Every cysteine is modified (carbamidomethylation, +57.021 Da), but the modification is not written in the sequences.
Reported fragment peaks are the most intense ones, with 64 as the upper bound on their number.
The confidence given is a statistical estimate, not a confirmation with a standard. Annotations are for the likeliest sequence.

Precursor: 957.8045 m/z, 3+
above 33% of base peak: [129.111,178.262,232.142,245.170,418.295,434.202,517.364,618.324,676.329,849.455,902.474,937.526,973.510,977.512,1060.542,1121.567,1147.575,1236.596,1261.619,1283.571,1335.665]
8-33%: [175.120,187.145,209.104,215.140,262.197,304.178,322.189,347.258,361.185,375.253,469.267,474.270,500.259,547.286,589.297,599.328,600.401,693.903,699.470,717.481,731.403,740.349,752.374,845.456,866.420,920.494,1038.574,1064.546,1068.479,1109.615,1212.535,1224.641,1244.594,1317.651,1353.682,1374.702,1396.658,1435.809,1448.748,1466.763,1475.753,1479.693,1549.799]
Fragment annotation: 175.120 y1 +R | 434.202 y4 +GSD | 547.286 y5 +I | 618.324 y6 +A | 731.403 y7 +L | 845.456 y8 +N | 902.474 y9 +G | 973.510 y10 +A | 1060.542 y11 +S | 1147.575 y12 +S | 1261.619 y13 +N | 1374.702 y14 +L | 1475.753 y15 +T | 209.104 b2 +HA | 322.189 b3 +L | 752.374 b6 +W(ox)DL | 866.420 b7 +N | 1068.479 b9 +SD | 1212.535 b11 +SG | 1283.571 b12 +A | 1396.658 b13 +I | 1244.594 y13-NH3 | 304.178 b3-H2O | 1479.693 b14-H2O | 740.349 b14-H2O²⁺
Rank 1: HALW(ox)DLNSDSGAITLNSSAGNLAIGSDR (likely, 70%)
Neutral mass: 2870.392 Da

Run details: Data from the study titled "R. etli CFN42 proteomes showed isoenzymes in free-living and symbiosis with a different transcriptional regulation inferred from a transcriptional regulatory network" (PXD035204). The sample was obtained from Rhizobium etli CFN 42. Proteins were proteolysed with trypsin. The measurements used LTQ as the mass spectrometer and HCD for fragmentation.